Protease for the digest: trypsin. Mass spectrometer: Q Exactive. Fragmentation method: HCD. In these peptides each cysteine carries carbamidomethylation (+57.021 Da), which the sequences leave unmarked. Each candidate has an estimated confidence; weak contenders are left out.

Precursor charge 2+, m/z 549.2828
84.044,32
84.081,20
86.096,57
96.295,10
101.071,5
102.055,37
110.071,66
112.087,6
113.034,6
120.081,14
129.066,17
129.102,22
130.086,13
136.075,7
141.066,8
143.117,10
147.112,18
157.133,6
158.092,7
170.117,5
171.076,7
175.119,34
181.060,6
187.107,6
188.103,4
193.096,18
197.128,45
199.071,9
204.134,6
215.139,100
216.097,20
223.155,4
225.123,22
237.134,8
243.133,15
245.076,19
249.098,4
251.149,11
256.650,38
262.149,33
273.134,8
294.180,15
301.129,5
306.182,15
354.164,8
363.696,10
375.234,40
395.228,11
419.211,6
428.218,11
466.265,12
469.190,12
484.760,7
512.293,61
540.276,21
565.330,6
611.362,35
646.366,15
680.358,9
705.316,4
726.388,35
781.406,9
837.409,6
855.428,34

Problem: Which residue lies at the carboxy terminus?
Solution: Arginine, written R.

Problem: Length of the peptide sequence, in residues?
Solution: Residues: 9.

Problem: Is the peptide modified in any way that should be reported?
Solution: No.

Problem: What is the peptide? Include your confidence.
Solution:
1) ELEDVHLSR	very strong, 99%

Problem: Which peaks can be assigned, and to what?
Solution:
215.139 a2
110.071 immonium H
512.293 y4
86.096 immonium L/I
375.234 y3
256.650 y4^2
102.055 a1
611.362 y5
726.388 y6
855.428 y7
175.119 y1
262.149 y2
84.044 immonium E-H2O
225.123 b2-H2O
540.276 p-H2O^2
245.076 int. ED
243.133 b2
306.182 y5^2
469.190 b4-H2O
428.218 y7^2
251.149 int. HL
363.696 y6^2
354.164 b3-H2O
237.134 int. VH
158.092 y1-NH3
484.760 y8^2
112.087 immonium R-NH3
419.211 y7-H2O^2
705.316 b6-H2O
223.155 int. HL-CO

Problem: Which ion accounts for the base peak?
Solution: m/z 215.139 is a2: the first 2 residues (EL), charge 1+, minus CO.

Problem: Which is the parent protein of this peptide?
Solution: DNA-damage-inducible protein (dinD, A0A0H3JHP8), residues 81 to 89 (other genes whose proteins hold it: 1).

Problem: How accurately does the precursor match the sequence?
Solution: Calculated m/z 549.2829 implies an error of -0.2 ppm.